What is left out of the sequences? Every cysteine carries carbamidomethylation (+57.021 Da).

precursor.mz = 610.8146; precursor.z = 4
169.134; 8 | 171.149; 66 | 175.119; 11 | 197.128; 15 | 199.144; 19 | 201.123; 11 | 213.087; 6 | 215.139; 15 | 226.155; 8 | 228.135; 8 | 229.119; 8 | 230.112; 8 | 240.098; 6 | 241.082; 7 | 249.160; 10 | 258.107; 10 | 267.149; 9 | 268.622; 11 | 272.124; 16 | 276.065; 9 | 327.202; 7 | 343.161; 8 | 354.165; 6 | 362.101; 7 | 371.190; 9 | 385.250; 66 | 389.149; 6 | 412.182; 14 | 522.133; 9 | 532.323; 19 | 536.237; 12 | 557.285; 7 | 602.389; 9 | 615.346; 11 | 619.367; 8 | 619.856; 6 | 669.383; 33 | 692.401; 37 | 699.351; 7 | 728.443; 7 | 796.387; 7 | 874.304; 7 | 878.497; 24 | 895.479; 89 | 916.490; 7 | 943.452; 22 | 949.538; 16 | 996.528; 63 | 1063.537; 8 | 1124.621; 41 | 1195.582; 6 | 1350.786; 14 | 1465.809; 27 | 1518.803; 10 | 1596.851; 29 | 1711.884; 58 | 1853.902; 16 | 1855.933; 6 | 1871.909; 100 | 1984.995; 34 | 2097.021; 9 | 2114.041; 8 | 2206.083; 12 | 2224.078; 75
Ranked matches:
- VVQELCDMDLLKTPEHFPIR (very high)
PTMs: only the fixed ones
Formula: C108H174N28O32S2
Theoretical neutral mass: 2439.2290 Da
Mass error: +0.1 ppm
Share of listed intensity explained: 65%
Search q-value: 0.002
Protein's organism: Nematostella vectensis
Precursor neutral mass: 2439.229 Da
Specificity: one end was not made by the enzyme
Ion assignments:
169.134; 8 n/a | 171.149; 66 a2 | 175.119; 11 y1 | 197.128; 15 n/a | 199.144; 19 b2 | 201.123; 11 internal DL-CO | 213.087; 6 n/a | 215.139; 15 n/a | 226.155; 8 n/a | 228.135; 8 internal VQ | 229.119; 8 internal DL | 230.112; 8 internal QE-CO | 240.098; 6 internal QE-H2O | 241.082; 7 n/a | 249.160; 10 n/a | 258.107; 10 internal QE | 267.149; 9 n/a | 268.622; 11 n/a | 272.124; 16 n/a | 276.065; 9 internal CD | 327.202; 7 b3 | 343.161; 8 n/a | 354.165; 6 n/a | 362.101; 7 internal DMD | 371.190; 9 internal QEL | 385.250; 66 n/a | 389.149; 6 internal LCD | 412.182; 14 n/a | 522.133; 9 internal CDMD | 532.323; 19 y4 | 536.237; 12 n/a | 557.285; 7 n/a | 602.389; 9 n/a | 615.346; 11 n/a | 619.367; 8 n/a | 619.856; 6 n/a | 669.383; 33 y5 | 692.401; 37 n/a | 699.351; 7 n/a | 728.443; 7 n/a | 796.387; 7 n/a | 874.304; 7 n/a | 878.497; 24 n/a | 895.479; 89 y7 | 916.490; 7 n/a | 943.452; 22 n/a | 949.538; 16 n/a | 996.528; 63 y8 | 1063.537; 8 n/a | 1124.621; 41 y9 | 1195.582; 6 n/a | 1350.786; 14 y11 | 1465.809; 27 y12 | 1518.803; 10 n/a | 1596.851; 29 y13 | 1711.884; 58 y14 | 1853.902; 16 y15-H2O | 1855.933; 6 n/a | 1871.909; 100 y15 | 1984.995; 34 y16 | 2097.021; 9 y17-NH3 | 2114.041; 8 y17 | 2206.083; 12 n/a | 2224.078; 75 y18-H2O

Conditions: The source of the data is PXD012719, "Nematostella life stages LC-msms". Sample source (organism): Nematostella vectensis. Proteolytic enzyme: trypsin. Recorded on Q Exactive. Multiply charged fragments may be listed at their singly charged m/z, since the data were charge-deconvoluted.